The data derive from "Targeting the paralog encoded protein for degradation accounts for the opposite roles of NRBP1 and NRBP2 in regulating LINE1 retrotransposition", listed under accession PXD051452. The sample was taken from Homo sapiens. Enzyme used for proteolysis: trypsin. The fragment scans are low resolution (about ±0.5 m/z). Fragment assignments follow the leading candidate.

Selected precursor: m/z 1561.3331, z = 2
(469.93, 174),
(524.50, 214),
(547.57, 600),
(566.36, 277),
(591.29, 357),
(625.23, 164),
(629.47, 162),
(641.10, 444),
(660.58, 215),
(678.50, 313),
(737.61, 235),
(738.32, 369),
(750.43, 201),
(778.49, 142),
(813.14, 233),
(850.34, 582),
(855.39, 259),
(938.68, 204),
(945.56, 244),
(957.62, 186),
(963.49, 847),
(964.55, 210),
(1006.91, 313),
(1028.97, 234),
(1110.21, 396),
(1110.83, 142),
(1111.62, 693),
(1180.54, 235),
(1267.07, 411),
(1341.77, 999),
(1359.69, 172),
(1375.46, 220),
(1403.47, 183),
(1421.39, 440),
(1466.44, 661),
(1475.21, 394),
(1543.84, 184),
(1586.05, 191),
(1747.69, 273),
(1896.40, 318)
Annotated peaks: {"y5": 591.29, "b8": 850.34, "b9-18": 945.56, "b9": 963.49, "b9 13C": 964.55, "y20(2+)": 1006.91, "b10": 1110.83, "y26(2+)": 1341.77, "b13": 1375.46, "y29-18(2+)": 1466.44, "y29(2+)": 1475.21, "b15-18 or y15-17": 1543.84}
Proposed peptides:
1. D[Carbamidomethyl]PVAPTVLIFPPAADQVATGTVTIVC[Carbamidomethyl]VANK | 25%
2. [Carbamidomethyl]-DPVAPTVLIFPPAADQVATGTVTIVC[Carbamidomethyl]VANK | 10%